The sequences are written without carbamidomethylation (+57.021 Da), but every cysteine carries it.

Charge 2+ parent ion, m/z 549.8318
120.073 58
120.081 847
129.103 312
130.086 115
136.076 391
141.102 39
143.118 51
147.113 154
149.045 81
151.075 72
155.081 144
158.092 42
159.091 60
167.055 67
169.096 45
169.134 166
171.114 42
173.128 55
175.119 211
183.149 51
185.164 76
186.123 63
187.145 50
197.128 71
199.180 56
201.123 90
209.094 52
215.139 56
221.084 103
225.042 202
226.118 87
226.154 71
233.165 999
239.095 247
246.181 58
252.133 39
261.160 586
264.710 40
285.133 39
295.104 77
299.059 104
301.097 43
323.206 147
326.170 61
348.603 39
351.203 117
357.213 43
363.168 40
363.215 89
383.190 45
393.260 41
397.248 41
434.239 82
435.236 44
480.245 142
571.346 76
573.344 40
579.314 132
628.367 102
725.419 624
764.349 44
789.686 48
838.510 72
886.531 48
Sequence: LFIPGPVEVK, 0.99
Mods: none
Elemental formula: C54H87N11O13
Share of listed intensity explained: 60%
Cleavages seen: 6 of 9
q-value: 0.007
Precursor neutral mass: 1097.649 Da
Identified fragments: 120.081 [F immonium]; 129.103 [y1-H2O]; 130.086 [y1-NH3]; 147.113 [y1]; 155.081 [internal PG]; 169.134 [internal PV-CO]; 197.128 [internal PV]; 233.165 [a2]; 246.181 [y2]; 252.133 [internal PGP]; 261.160 [b2]; 326.170 [internal PVE]; 351.203 [internal PGPV]; 357.213 [y3-H2O]; 363.215 [y7^2]; 383.190 [internal GPVE]; 480.245 [internal PGPVE]; 571.346 [y5]; 579.314 [internal PGPVEV]; 628.367 [y6]; 725.419 [y7]; 838.510 [y8]

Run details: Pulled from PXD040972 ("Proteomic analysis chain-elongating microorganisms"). The protease used was trypsin. Instrument and fragmentation method: Q Exactive, HCD.